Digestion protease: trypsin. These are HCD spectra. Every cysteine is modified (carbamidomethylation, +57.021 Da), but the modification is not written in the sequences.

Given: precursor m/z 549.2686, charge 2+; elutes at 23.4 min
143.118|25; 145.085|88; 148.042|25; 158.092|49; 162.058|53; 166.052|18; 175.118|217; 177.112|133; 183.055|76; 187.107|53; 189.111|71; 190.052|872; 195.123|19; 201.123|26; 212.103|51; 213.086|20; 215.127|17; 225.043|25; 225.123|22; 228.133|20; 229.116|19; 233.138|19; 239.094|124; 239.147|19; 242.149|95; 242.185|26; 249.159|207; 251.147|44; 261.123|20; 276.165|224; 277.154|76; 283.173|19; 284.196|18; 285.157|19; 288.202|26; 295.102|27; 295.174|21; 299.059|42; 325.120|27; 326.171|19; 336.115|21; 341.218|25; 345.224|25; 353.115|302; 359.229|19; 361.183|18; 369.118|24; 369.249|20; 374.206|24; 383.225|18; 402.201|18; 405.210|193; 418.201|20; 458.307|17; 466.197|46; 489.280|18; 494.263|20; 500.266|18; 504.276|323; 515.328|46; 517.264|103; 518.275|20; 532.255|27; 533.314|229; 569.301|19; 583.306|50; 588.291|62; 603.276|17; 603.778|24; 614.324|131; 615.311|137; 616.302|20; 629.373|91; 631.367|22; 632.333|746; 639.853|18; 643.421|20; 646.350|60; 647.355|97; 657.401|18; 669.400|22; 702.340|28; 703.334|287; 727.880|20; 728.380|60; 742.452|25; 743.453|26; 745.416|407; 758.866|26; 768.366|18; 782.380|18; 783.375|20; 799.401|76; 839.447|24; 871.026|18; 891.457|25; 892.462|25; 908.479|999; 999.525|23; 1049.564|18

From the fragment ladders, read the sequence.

The uncharged mass of the precursor at m/z 549.2686 (2+) is 1096.523 Da.

In the y series, reading runs from the C-terminus and begins at water plus a proton (19.018):
y1 175.118: +156.100 = R
y2 276.165: +101.047 = T
y3 405.210: +129.045 = E
y4 504.276: +99.066 = V
y5 632.333: +128.057 = Q
y6 745.416: +113.083 = L/I
y7 908.479: +163.063 = Y
Intact peptide (MH+) less the final y ion: 189.05 = M(+15.99) with the terminal +42.01

b fragments, read from the N-terminus, starting with one proton (1.007):
b1 190.052: +189.045 = M(+15.99) with the terminal +42.01
b2 353.115: +163.063 = Y
b3 466.197: +113.082 = L/I

This spectrum was matched to (+42.01)-M(+15.99)YLQVETR, which has a computed mass of 1096.522 Da. The ladders do not distinguish L from I.

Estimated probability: 99%
Fragment ions:
175.12	y1
276.17	y2
405.21	y3
504.28	y4
632.33	y5
745.42	y6
908.48	y7
190.05	b1
353.12	b2
466.20	b3
158.09	y1-NH3
614.32	y5-H2O
615.31	y5-NH3
891.46	y7-NH3
402.20	b3-CH4SO
162.06	a1
325.12	a2
517.26	precursor-CH4SO++
201.12	int VE-CO
228.13	int QV
229.12	int VE
242.15	int LQ
249.16	int YL-CO
277.15	int YL
341.22	int LQV
892.46	y7-NH3 M+1